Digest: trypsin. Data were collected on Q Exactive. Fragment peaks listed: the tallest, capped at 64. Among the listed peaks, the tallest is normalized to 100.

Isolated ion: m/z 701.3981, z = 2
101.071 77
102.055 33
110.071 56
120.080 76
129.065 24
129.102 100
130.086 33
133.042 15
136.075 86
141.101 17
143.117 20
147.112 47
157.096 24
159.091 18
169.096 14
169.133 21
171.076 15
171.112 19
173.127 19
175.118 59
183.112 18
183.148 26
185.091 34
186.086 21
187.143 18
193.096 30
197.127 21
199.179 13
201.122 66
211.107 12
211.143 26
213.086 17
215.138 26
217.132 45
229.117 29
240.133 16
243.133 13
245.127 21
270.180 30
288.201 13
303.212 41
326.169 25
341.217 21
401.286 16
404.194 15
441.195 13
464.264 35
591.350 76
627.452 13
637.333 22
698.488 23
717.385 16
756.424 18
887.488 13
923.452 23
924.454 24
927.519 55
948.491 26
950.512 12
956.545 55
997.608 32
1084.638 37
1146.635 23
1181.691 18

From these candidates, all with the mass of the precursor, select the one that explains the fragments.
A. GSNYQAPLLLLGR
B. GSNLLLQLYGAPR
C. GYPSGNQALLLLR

Option C.

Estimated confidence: 99%
Peak assignments: 101.071 immonium Q, 136.075 immonium Y, 175.118 y1, 193.096 a2, 288.201 y2, 401.286 y3, 591.350 y11 2+, 627.452 y5, 698.488 y6, 997.608 y9, 1084.638 y10, 1181.691 y11